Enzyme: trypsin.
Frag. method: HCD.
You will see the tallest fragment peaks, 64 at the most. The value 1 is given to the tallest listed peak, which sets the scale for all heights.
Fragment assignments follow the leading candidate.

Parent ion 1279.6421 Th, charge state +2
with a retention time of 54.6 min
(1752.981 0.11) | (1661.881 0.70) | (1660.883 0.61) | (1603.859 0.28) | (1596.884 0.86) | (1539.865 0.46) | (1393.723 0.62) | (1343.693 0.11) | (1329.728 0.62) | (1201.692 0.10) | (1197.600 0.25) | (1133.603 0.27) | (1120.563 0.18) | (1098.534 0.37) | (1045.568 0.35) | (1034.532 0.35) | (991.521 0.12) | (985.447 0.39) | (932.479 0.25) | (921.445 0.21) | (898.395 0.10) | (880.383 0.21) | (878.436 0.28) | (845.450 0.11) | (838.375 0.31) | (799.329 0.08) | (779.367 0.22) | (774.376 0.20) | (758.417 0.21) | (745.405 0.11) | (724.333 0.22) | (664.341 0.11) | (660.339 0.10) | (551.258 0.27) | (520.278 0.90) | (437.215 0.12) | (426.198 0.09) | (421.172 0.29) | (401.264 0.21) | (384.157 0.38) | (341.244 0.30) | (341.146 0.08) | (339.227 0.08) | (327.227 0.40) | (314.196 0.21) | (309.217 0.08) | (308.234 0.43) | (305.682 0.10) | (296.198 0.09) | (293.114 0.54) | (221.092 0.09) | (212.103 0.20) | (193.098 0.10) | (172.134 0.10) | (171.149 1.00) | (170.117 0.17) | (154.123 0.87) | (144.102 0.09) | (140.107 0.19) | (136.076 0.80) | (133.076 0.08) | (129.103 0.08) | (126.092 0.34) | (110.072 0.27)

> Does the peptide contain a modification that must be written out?
Yes. Modification entry: oxidation on M19.

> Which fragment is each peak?
m/z 520.278: y4
m/z 724.333: y6 +GM[Oxidation]
m/z 838.375: y7 +N
m/z 985.447: y8 +F
m/z 1098.534: y9 +L
m/z 1197.600: y10 +V
m/z 1393.723: y12 +PV
m/z 1603.859: y14 +PL
m/z 1660.883: y15 +G
m/z 221.092: b2 +GY
m/z 384.157: b3 +Y
m/z 799.329: b7
m/z 898.395: b8 +V
m/z 129.103: y1-H2O
m/z 660.339: y6-CH4SO
m/z 774.376: y7-CH4SO
m/z 921.445: y8-CH4SO
m/z 1034.532: y9-CH4SO
m/z 1133.603: y10-CH4SO
m/z 1329.728: y12-CH4SO
m/z 1539.865: y14-CH4SO
m/z 1596.884: y15-CH4SO
m/z 1752.981: y17-CH4SO
m/z 880.383: b8-H2O
m/z 193.098: a2
m/z 296.198: int. PVV
m/z 421.172: int. YEQ
m/z 136.076: Imm-Y
m/z 1661.881: y15 M+1

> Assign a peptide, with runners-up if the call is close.
* GYYEQTGVGPLPVVLFNGM[Oxidation]PFEK | 90%

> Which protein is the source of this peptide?
UDP-glucose:glycoprotein glucosyltransferase 1 (Uggt1, Q6P5E4), residues 621 to 643.

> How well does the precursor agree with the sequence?
m/z calculated: 1279.6354. Resulting error: +5.2 ppm.

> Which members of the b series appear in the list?
b2, b3, b7 and b8.

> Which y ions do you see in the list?
y4, y6, y7, y8, y9, y10, y12, y14 and y15.